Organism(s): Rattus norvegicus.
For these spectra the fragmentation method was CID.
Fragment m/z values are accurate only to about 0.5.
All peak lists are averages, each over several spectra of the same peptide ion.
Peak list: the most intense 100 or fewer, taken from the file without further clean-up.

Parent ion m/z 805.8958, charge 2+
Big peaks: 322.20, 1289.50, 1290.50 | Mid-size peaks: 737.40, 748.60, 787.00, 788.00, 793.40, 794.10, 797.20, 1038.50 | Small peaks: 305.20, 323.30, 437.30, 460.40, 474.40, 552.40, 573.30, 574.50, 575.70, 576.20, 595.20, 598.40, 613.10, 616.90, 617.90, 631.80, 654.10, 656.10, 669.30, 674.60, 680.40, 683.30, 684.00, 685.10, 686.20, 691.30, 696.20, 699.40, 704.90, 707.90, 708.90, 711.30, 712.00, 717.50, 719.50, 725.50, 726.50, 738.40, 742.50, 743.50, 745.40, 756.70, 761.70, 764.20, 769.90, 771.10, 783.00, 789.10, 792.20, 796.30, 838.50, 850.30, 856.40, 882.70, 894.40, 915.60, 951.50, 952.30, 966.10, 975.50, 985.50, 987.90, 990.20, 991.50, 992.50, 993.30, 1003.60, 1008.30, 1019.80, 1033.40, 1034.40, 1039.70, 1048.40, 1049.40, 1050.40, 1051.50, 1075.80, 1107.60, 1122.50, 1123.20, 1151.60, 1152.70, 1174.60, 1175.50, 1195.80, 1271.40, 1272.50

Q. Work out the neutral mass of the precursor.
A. The m/z less the proton mass (1.00728), all multiplied by 2, is 1609.777 Da.

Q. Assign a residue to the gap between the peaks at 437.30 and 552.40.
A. Measured gap 115.10 versus residue mass 115.03: a match to aspartate (D).

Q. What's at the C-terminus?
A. That is arginine (R).

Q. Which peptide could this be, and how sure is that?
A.
* VCQELSTLGKDDFR | 99%

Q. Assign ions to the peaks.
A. [(1289.50, "b12"), (322.20, "y2"), (1290.50, "b12 13C"), (737.40, "y6"), (1038.50, "y9"), (797.20, "precursor-H2O(2+)"), (1039.70, "y9 13C"), (951.50, "y8"), (680.40, "y5"), (1151.60, "y10"), (1174.60, "b11"), (738.40, "y6 13C"), (437.30, "y3"), (1272.50, "b12-NH3"), (552.40, "y4"), (856.40, "b8-H2O"), (1175.50, "b11 13C"), (1152.70, "y10 13C"), (305.20, "y2-NH3"), (573.30, "b5")]

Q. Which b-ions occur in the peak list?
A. b5, b11 and b12.